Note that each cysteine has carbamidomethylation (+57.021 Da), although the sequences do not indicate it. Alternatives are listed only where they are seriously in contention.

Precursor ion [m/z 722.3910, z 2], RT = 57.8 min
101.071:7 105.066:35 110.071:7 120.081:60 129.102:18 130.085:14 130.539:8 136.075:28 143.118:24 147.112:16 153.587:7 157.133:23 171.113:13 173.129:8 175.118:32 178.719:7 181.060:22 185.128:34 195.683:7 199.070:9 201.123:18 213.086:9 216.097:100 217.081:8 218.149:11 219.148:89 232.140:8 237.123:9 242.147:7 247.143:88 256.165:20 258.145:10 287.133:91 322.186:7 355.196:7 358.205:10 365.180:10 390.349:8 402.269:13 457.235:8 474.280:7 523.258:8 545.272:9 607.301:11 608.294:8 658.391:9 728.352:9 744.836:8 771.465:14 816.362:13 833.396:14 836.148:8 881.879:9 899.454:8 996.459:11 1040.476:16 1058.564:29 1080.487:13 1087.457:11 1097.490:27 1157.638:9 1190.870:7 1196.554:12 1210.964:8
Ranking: {"SQAVSAEIQQALAK": "almost certain"}
PTMs: none
Elemental formula: C61H106N18O22
Intensity explained: 33%
Source protein: DUF4398 domain-containing protein (NITMOv2_0279, A0A0K2G6Y9)
Position in protein: 181-194
Measured neutral mass: 1442.767 Da
Order not shown by the fragments: S1-Q2, S5-E7, A11-L12
Ions assigned:
101.071	immonium Q
129.102	y1-H2O
130.085	y1-NH3
147.112	y1
199.070	b2-NH3
201.123	y2-NH3
216.097	b2
218.149	y2
256.165	int(ALA)
258.145	int(AVS)
287.133	b3
402.269	y4
658.391	y6
771.465	y7
1058.564	y10
1157.638	y11

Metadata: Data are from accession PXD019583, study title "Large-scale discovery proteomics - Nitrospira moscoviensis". Sample species: Nitrospira moscoviensis. The sample: run type: fraction series; strain: M-1; genome: NZ_CP011801.1; material: cells; medium: NOB mineral salts medium with nitrite; setting: membrane bioreactor, steady state; extract: soluble protein fraction, high pH reversed-phase fractionated; fraction: high pH fraction 3. Digestion enzyme: trypsin. The mass spectrometer used for acquisition was Q Exactive.